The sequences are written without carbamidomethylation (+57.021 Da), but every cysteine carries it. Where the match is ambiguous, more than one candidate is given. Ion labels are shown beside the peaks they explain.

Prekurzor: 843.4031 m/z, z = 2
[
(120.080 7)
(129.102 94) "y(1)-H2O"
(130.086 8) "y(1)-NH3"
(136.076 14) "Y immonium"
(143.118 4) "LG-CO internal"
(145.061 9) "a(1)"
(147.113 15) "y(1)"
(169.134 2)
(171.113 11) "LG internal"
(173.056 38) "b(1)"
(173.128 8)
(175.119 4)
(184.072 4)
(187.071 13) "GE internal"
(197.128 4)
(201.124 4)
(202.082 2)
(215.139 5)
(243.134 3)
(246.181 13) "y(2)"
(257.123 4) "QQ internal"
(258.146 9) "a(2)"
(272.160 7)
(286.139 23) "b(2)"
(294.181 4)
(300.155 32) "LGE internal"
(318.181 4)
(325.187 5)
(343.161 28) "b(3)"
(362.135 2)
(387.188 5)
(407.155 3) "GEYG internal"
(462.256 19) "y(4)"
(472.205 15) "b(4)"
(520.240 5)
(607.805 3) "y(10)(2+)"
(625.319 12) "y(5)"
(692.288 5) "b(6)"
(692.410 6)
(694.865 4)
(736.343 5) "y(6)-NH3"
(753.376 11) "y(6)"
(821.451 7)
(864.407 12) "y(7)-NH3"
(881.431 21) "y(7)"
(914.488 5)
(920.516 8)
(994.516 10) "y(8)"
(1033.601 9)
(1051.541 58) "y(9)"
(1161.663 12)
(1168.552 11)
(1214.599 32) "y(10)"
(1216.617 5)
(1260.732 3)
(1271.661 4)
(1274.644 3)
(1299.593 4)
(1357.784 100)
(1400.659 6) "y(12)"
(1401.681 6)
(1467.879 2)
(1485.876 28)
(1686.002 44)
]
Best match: [Carbamyl]-ELGEYGLQQYSEVK (confidence 90%)
PTMs: carbamylation on the N-terminus; Chemical formula: C74H112N18O27; Error: -1.7 ppm; Intensity explained: 61%; Protein's organism: Nematostella vectensis; Measured neutral mass: 1684.792 Da; Stretches of unproven order: S11-E12

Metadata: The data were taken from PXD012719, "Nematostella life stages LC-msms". In terms of species, the sample is from Nematostella vectensis. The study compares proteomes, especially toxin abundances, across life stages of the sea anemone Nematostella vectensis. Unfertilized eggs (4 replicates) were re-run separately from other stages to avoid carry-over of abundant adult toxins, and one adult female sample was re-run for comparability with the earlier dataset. enzyme=trypsin. Acquisition instrument: Q Exactive. The peak lists were processed by MaxQuant, which moves fragments of known charge to their 1+ m/z.